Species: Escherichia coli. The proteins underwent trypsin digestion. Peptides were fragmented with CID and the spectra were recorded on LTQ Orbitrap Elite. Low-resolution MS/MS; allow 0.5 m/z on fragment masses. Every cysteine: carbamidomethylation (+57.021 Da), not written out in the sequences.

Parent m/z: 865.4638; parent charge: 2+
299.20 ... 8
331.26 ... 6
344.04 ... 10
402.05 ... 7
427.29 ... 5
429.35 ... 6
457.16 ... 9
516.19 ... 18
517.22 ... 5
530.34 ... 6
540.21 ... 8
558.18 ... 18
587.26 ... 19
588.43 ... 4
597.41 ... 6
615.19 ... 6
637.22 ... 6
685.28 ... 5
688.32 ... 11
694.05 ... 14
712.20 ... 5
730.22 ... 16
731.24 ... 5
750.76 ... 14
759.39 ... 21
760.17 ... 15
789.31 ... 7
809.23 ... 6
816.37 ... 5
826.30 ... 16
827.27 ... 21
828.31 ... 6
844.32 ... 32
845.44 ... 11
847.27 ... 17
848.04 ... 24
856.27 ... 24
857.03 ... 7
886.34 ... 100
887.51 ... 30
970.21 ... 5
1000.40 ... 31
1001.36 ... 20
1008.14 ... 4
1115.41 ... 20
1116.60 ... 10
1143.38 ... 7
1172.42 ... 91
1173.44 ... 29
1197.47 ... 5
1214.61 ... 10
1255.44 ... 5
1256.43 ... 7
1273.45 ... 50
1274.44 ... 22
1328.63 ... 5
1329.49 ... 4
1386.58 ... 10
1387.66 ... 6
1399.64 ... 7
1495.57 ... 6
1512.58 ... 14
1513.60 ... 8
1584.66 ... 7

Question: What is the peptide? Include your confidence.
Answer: LVMLTGDNPTTANAIAK
Estimated confidence: 99%

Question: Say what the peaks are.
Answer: 331.26 (y3), 344.04 (b3), 402.05 (y4), 457.16 (b4), 516.19 (y5), 517.22 (y5 isotope), 540.21 (b5-H2O), 558.18 (b5), 587.26 (y6 or a6), 615.19 (b6), 637.22 (y13^2), 688.32 (y7), 694.05 (y14^2), 712.20 (b7-H2O), 730.22 (b7), 731.24 (b7 isotope), 759.39 (y15^2), 789.31 (y8), 816.37 (a8), 826.30 (b8-H2O), 827.27 (b8-NH3), 828.31 (b8-NH3 isotope), 844.32 (b8), 845.44 (b8 isotope), 856.27 (precursor-H2O^2), 886.34 (y9), 887.51 (y9 isotope), 1000.40 (y10), 1001.36 (y10 isotope), 1115.41 (y11), 1116.60 (y11 isotope), 1143.38 (b11), 1172.42 (y12), 1173.44 (y12 isotope), 1197.47 (b12-NH3), 1214.61 (b12), 1255.44 (y13-H2O), 1256.43 (y13-NH3), 1273.45 (y13), 1274.44 (y13 isotope), 1328.63 (b13), 1329.49 (b13 isotope), 1386.58 (y14), 1387.66 (y14 isotope), 1399.64 (b14), 1495.57 (b15-NH3), 1512.58 (b15), 1513.60 (b15 isotope)